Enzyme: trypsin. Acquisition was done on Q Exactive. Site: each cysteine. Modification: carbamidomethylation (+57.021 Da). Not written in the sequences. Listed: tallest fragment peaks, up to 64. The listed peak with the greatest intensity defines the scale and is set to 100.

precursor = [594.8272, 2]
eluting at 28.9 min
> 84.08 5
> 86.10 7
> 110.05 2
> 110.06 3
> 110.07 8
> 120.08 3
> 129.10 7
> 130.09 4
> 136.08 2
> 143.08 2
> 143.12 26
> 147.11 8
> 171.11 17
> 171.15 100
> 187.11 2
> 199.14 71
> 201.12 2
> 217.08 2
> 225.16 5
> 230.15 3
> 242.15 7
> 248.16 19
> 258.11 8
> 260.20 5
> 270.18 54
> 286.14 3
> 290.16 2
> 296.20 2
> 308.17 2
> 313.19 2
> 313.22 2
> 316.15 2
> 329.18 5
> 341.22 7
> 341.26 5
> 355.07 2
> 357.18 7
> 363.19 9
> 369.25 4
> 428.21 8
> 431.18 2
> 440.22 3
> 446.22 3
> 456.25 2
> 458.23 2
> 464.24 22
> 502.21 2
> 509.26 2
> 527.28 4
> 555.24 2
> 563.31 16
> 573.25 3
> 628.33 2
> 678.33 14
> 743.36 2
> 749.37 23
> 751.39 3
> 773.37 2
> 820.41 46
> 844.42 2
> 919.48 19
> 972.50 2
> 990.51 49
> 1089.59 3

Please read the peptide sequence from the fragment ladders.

Precursor m/z 594.8272, charge 2+, neutral mass 1187.640 Da.

y ladder as read from the C-terminus, with water plus a proton (19.018) as the base:
y1 147.11: +128.09 = K
y2 248.16: +101.05 = T
y3 363.19: +115.03 = D
y4 464.24: +101.05 = T
y5 563.31: +99.07 = V
y6 678.33: +115.02 = D
y7 749.37: +71.04 = A
y8 820.41: +71.04 = A
y9 919.48: +99.07 = V
y10 990.51: +71.03 = A
y11 1089.59: +99.08 = V
Interval from the last y ion to the full peptide (MH+): 99.06 = V

The b-ion series, read from the N-terminus, with a start of 1.007 (one proton):
b2 199.14: +198.13 = tentatively V + V
b3 270.18: +71.04 = A
b4 369.25: +99.07 = V

Spectrum assigned to VVAVAADVTDTK (calc. 1187.640 Da).

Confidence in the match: almost certain
What each peak is:
147.11: y1
248.16: y2
363.19: y3
464.24: y4
563.31: y5
678.33: y6
749.37: y7
820.41: y8
919.48: y9
990.51: y10
1089.59: y11
199.14: b2
270.18: b3
369.25: b4
129.10: y1-H2O
130.09: y1-NH3
230.15: y2-H2O
446.22: y4-H2O
972.50: y10-H2O
171.15: a2
341.26: a4
143.08: internal AA
143.12: internal VA-CO
171.11: internal VA
201.12: internal VT
217.08: internal TD
242.15: internal AVA
258.11: internal AAD
286.14: internal ADV
313.19: internal AVAA
316.15: internal DVT
341.22: internal VAVA
357.18: internal VAAD
431.18: internal DVTD
84.08: K-NH3 immonium